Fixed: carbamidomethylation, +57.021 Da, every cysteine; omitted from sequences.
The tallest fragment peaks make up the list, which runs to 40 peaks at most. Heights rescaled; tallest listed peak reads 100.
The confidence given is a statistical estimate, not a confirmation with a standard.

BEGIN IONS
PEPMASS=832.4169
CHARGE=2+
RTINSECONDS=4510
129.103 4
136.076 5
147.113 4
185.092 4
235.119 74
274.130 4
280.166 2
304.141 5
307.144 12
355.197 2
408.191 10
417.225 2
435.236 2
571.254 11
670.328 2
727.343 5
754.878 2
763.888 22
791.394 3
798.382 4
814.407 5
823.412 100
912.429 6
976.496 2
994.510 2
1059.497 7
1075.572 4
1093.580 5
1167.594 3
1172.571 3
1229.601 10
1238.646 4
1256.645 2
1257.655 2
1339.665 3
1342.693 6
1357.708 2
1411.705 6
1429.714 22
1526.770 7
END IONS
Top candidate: HPSIGLFNAGVYTCK
Match probability: 0.99
PTMs: only the fixed ones
Molecular formula: C75H114N20O21S
Calculated mass: 1662.8188 Da
Bonds covered: 14 of 14
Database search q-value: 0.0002
Organism: Pristionchus pacificus
Observed mass: 1662.819 Da
Order not shown by the fragments: none
Explained peaks:
m/z 129.103: y1-H2O
m/z 136.076: imm(Y)
m/z 147.113: y1
m/z 185.092: PS internal
m/z 235.119: b2
m/z 304.141: b3-H2O
m/z 307.144: y2
m/z 355.197: PSIG internal
m/z 408.191: y3
m/z 417.225: b4-H2O
m/z 435.236: b4
m/z 571.254: y4
m/z 670.328: y5
m/z 727.343: y6
m/z 754.878: y14-H2O 2+
m/z 763.888: y14 2+
m/z 798.382: y7
m/z 823.412: parent-H2O 2+
m/z 912.429: y8
m/z 976.496: b10-H2O
m/z 994.510: b10
m/z 1059.497: y9
m/z 1075.572: b11-H2O
m/z 1093.580: b11
m/z 1172.571: y10
m/z 1229.601: y11
m/z 1256.645: b12
m/z 1257.655: b12 isotope
m/z 1342.693: y12
m/z 1411.705: y13-H2O
m/z 1429.714: y13
m/z 1526.770: y14

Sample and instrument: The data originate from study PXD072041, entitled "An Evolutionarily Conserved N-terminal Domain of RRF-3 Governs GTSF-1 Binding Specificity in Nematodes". Species in the dataset: Caenorhabditis briggsae and Pristionchus pacificus. The sample: material: whole animals (gravid adults); genotype: wild type; treatment: IgG control (rabbit IgG); time: adult; extract: immunoprecipitation. Enzyme used for proteolysis: trypsin. Peptides were fragmented with HCD and the spectra were recorded on Q Exactive Plus.